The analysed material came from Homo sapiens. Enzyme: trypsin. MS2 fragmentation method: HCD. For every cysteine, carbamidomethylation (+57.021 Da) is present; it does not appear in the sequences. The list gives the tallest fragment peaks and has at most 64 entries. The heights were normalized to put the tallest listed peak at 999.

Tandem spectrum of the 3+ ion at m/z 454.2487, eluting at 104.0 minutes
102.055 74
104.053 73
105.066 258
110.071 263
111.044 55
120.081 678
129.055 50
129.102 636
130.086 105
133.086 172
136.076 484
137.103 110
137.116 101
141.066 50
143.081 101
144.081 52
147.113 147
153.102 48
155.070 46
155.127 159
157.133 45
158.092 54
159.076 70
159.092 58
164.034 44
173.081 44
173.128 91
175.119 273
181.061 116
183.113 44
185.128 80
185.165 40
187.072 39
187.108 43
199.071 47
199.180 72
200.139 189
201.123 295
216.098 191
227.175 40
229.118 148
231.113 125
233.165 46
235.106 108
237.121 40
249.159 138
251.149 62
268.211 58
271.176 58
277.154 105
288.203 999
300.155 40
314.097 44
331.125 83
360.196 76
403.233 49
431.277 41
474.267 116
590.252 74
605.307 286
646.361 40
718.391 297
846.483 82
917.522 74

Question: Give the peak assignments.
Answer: y1 175.119, y2 288.203, y3 403.233, y4 474.267, y5 605.307, y6 718.391, y7 846.483, y8 917.522, b2 216.098, b3 331.125, y1-NH3 158.092, y2-NH3 271.176, b2-NH3 199.071, b3-NH3 314.097, internal DLA 300.155, immonium M 104.053

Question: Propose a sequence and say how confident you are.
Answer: SQDLAKIMADIR (confidence 99%)

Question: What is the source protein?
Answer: Keratin, type I cytoskeletal 18 (KRT18, P05783), residues 242 to 253.